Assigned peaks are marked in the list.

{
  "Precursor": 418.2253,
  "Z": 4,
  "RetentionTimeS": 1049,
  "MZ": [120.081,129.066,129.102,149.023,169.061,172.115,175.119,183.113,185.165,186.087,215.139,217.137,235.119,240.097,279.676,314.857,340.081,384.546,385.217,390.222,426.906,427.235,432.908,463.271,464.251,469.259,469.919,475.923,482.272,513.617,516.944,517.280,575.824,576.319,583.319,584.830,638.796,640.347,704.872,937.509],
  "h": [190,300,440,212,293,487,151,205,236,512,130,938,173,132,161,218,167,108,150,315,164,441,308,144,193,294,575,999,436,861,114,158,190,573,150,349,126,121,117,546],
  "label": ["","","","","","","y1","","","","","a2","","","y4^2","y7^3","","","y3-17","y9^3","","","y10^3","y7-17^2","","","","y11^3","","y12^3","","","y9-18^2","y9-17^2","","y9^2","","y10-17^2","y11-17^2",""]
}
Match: MIEQPELRDRLNR [98%]
PTMs: none
Theoretical neutral mass: 1668.8730 Da
Error: -0.5 ppm
Bonds covered: 7 of 12
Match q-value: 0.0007
Protein match: Serine palmitoyltransferase (spt, A0A0H3C7E9)
Taxon: Caulobacter vibrioides

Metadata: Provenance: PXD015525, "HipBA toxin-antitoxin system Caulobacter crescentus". The sample originates from Caulobacter vibrioides NA1000. Experimental condition: strain: NA1000; material: cells; genotype: wild type; time: exponential phase; medium: PYE; extract: SCX fraction, IMAC phosphopeptide enrichment. Proteins were cut into peptides with trypsin. MS/MS on Q Exactive, fragmentation by HCD.